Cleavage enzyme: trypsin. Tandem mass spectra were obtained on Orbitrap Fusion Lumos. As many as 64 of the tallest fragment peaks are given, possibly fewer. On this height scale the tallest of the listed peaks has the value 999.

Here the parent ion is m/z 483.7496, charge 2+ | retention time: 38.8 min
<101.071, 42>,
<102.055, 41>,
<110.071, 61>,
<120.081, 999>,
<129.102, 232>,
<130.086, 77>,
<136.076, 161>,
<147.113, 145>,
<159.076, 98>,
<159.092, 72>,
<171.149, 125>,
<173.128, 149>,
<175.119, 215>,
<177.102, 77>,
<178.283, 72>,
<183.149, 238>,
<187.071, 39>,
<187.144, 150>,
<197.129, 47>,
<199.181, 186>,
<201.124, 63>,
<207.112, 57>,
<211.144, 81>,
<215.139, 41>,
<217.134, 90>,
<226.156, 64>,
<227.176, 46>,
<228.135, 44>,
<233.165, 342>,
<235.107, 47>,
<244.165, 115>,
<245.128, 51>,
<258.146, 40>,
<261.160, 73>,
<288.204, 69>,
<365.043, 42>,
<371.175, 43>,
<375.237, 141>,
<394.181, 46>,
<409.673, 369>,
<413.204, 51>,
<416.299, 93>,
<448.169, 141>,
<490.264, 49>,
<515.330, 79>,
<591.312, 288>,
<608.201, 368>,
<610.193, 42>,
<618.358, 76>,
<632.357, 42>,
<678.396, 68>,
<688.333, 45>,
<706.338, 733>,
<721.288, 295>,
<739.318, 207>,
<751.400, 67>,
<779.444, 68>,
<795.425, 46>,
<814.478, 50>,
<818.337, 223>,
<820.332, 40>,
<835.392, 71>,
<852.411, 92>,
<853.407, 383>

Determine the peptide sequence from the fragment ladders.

The precursor's neutral mass is 965.485 Da, given m/z 483.7496 and charge 2+.

Start at 19.018 (water plus a proton) and follow the y series from the C-terminus:
y1 175.119: +156.101 = R
y2 288.204: +113.085 = L/I
y3 375.237: +87.033 = S
y4 490.264: +115.027 = D
y5 591.312: +101.048 = T
y6 706.338: +115.026 = D
y7 853.407: +147.069 = F
Step from the final y ion to the whole peptide (MH+): 113.08 = L/I

LFDTDSLR matches; calculated mass 965.482 Da. The steps do not tell L from I, so the letters chosen there are not shown by the ladders.

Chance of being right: 0.99
What each peak is: 120.081 is imm(F), 706.338 is y6, 853.407 is y7, 233.165 is a2, 591.312 is y5, 175.119 is y1, 375.237 is y3, 261.160 is b2, 835.392 is y7-H2O, 288.204 is y2, 490.264 is y4, 688.333 is y6-H2O